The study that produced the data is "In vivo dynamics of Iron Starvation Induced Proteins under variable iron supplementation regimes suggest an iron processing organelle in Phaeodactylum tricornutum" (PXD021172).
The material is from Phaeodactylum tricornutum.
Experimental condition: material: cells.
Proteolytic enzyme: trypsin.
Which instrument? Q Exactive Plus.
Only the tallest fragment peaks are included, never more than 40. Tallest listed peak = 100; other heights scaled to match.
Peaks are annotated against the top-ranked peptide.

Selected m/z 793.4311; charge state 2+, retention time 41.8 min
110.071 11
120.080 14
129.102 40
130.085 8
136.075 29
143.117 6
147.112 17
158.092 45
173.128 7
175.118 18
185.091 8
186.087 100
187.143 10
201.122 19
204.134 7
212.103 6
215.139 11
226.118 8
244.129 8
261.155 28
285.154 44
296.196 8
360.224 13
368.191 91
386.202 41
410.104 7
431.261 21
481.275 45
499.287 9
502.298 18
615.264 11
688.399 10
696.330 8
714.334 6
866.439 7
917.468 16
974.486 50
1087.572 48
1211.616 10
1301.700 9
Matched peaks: y1 +K at 147.112 | y2 +N at 261.155 | y3 +V at 360.224 | y4 +A at 431.261 | y5 +A at 502.298 | y7 +SV at 688.399 | y10 +GGD at 917.468 | y11 +G at 974.486 | y12 +I at 1087.572 | y14 +TI at 1301.700 | b2 +[+57.0215]-GA at 186.087 | b3 +V at 285.154 | b4 +T at 386.202 | b5 +I at 499.287 | y1-H2O at 129.102 | y1-NH3 at 130.085 | y2-NH3 at 244.129 | b4-H2O at 368.191 | b5-H2O at 481.275 | a2 at 158.092 | internal-VT-CO at 173.128 | internal-TI-CO at 187.143 | internal-VT at 201.122 | internal-TI at 215.139
Putative peptide: [+57.0215]-GAVTIIGGGDSVAAVNK (prob. 0.75)